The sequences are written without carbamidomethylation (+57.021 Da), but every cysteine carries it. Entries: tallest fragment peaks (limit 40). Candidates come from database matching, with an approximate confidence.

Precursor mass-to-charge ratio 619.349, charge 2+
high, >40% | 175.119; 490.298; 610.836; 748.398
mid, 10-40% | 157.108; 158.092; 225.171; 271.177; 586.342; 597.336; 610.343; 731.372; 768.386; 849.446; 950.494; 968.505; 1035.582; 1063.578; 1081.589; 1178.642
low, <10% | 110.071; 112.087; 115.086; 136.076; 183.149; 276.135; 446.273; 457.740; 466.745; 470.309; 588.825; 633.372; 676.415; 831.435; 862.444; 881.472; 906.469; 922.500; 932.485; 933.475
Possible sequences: {"RISIYDTTLR": "99%"}
Molecular formula: C54H92N16O17
Intensity explained: 83%
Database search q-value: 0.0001
Protein: Citramalate synthase (GQ588_12945, A0A857DM06)
Residues: 5-14
Species: Dehalobacter restrictus
Residues whose order the peaks leave open: none
Assignments: 610.836 (p-NH3++), 490.298 (y4), 748.398 (b6), 175.119 (y1), 968.505 (y8), 1081.589 (y9), 950.494 (b8), 610.343 (p-H2O++), 1035.582 (a9), 1063.578 (b9), 731.372 (b6-NH3), 157.108 (y1-H2O), 158.092 (y1-NH3), 271.177 (y2-NH3), 768.386 (y6), 849.446 (b7), 136.076 (Y immonium), 932.485 (b8-H2O), 633.372 (b5), 112.087 (R-NH3 immonium), 466.745 (b8-H2O++), 470.309 (b4), 922.500 (a8), 933.475 (b8-NH3), 831.435 (b7-H2O), 881.472 (y7)

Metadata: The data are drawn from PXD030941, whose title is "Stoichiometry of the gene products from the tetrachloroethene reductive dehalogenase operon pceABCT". The sample was obtained from Dehalobacter restrictus. Proteins were proteolysed with trypsin. MS instrument: Orbitrap Exploris 480 | fragmentation: HCD.